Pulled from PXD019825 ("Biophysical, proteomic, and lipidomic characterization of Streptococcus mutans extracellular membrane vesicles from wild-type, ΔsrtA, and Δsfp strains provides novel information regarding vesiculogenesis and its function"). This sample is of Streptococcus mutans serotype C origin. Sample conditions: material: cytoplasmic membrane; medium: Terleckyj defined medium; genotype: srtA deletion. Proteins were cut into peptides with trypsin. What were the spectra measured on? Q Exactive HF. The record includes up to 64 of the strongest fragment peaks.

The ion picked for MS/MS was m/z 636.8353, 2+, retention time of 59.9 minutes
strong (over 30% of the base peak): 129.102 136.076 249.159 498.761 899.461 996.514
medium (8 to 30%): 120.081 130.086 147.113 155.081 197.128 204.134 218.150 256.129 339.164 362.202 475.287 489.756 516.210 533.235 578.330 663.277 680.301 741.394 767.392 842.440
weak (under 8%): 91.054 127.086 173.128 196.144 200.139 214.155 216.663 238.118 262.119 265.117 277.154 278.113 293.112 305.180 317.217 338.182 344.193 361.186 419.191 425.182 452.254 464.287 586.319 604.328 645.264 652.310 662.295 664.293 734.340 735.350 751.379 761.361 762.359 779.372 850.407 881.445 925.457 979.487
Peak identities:
- y1, 147.113
- y2, 218.150
- y3, 317.217
- y4, 464.287
- y5, 578.330
- y6, 741.394
- y7, 842.440
- y8, 899.461
- y9, 996.514
- y9^2+, 498.761
- b2, 277.154
- y1-H2O, 129.102
- y1-NH3, 130.086
- y2-H2O, 200.139
- y8-H2O, 881.445
- y9-NH3, 979.487
- y9-H2O^2+, 489.756
- a2, 249.159
- int(PG-CO), 127.086
- int(PG), 155.081
- int(PGT-H2O), 238.118
- int(PGT), 256.129
- int(NF), 262.119
- int(TY), 265.117
- int(YN), 278.113
- int(NFV), 361.186
- int(YPGT), 419.191
- int(YNF), 425.182
- int(PGTYN), 533.235
- int(PGTYNF), 680.301
- imm F, 120.081
- imm Y, 136.076
Assignment: LYPGTYNFVAK
Conf.: confident, 99%
Chemical formula: C62H89N13O16
Calculated monoisotopic mass: 1271.6550 Da
Share of listed intensity explained: 73%
Source protein: TcaA 4th domain-containing protein (IGS65_005415, A0AAX1JZY9)
Protein positions: 293-303
Observed mass: 1271.656 Da
Order not fixed by the main ion series: L1-Y2